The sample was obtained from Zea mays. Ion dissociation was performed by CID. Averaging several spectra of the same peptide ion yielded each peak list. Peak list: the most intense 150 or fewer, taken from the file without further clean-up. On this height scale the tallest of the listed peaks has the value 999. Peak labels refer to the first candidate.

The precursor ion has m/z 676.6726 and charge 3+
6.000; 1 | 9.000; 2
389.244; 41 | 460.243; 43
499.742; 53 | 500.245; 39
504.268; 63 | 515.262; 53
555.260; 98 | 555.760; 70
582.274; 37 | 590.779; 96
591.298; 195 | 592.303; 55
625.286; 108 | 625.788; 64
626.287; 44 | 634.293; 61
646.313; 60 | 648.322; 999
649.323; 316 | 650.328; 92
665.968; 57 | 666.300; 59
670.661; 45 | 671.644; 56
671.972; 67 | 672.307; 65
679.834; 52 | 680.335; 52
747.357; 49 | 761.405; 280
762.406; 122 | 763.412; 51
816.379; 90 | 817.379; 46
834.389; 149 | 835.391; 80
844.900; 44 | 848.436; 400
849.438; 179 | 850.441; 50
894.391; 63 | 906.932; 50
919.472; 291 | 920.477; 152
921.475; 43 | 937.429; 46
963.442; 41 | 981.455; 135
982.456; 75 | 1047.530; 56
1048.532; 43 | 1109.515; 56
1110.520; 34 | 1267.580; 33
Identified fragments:
y(3) 389.244
y(4) 504.268
y(10)-H2O²⁺ 515.262
b(10)²⁺ 555.260
b(10)²⁺ isotope 555.760
b(11)²⁺ 590.779
y(5) 591.298
y(5) isotope 592.303
b(12)-H2O²⁺ 625.286
b(12)-H2O²⁺ isotope 625.788
b(12)-H2O²⁺ 2nd isotope 626.287
b(12)²⁺ 634.293
b(6) 646.313
y(6) 648.322
y(6) isotope 649.323
y(6) 2nd isotope 650.328
p-H2O³⁺ 670.661
b(7) 747.357
y(7) 761.405
y(7) isotope 762.406
y(7) 2nd isotope 763.412
b(8)-H2O 816.379
b(8)-H2O isotope 817.379
b(8) 834.389
b(8) isotope 835.391
y(8) 848.436
y(8) isotope 849.438
y(8) 2nd isotope 850.441
y(17)²⁺ 906.932
y(9) 919.472
y(9) isotope 920.477
y(9) 2nd isotope 921.475
b(9)-H2O 963.442
b(9) 981.455
b(9) isotope 982.456
y(10) 1047.530
y(10) isotope 1048.532
b(10) 1109.515
b(10) isotope 1110.520
b(12) 1267.580
Proposed peptides:
- SKPFADTSFQASLGSDTLR - 0.99
Intensity explained: 87%
Order taken from the database: S1-K2, P3-D6, T17-R19